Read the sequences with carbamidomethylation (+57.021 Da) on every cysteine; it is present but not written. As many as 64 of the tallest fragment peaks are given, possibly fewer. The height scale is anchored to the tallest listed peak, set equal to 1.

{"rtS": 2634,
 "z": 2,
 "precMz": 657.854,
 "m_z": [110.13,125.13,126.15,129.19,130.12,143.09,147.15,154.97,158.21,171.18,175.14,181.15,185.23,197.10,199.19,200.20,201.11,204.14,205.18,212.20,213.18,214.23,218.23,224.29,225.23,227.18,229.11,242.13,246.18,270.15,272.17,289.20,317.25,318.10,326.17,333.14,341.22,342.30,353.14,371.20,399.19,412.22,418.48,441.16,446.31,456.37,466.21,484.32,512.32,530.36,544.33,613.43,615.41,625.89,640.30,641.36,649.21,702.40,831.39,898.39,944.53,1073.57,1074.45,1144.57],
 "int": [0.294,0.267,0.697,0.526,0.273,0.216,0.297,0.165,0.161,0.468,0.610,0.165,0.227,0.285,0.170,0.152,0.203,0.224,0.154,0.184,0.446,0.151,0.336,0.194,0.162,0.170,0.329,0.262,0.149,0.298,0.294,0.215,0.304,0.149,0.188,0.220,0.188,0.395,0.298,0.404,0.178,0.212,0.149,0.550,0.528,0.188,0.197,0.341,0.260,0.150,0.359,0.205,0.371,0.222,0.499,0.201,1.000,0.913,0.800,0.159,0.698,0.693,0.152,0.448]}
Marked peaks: 175.14 = y1 +R; 246.18 = y2 +A; 544.33 = y5 +ALN; 615.41 = y6 +A; 702.40 = y7 +S; 831.39 = y8 +E; 944.53 = y9 +L; 1073.57 = y10 +E; 1144.57 = y11 +A; 171.18 = b1 +(+42.01)-K; 242.13 = b2 +A; 371.20 = b3 +E; 484.32 = b4 +L; 613.43 = b5 +E; 342.30 = y3-H2O; 353.14 = b3-H2O; 466.21 = b4-H2O; 143.09 = a1; 456.37 = a4 or y4-NH3; 649.21 = p-H2O^2; 1074.45 = y10 iso1
Peptide call: (+42.01)-KAELESAALNAR
Certainty: 90%
PTMs: acetylation on the N-terminus | Formula: C55H95N17O20 | Intensity explained: 45% | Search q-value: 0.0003 | Observed mass: 1313.693 Da | Order not fixed by the main ion series: A8-N10

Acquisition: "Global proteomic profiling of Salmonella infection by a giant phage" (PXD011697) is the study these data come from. The biological source of the sample is Salmonella phage SPN3US. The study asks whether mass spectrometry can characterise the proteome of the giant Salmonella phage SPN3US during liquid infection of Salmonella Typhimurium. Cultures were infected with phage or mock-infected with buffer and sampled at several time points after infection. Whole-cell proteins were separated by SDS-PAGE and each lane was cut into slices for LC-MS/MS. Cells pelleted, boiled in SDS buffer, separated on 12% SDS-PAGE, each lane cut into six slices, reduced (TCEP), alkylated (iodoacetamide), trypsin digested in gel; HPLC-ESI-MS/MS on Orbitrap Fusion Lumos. Recorded for this sample: material: cells; medium: M9CA medium with glucose. The proteins were cleaved with trypsin. Measurements were performed with Orbitrap Fusion Lumos as the instrument. Fragments were measured at unit resolution, so match them within 0.5 m/z.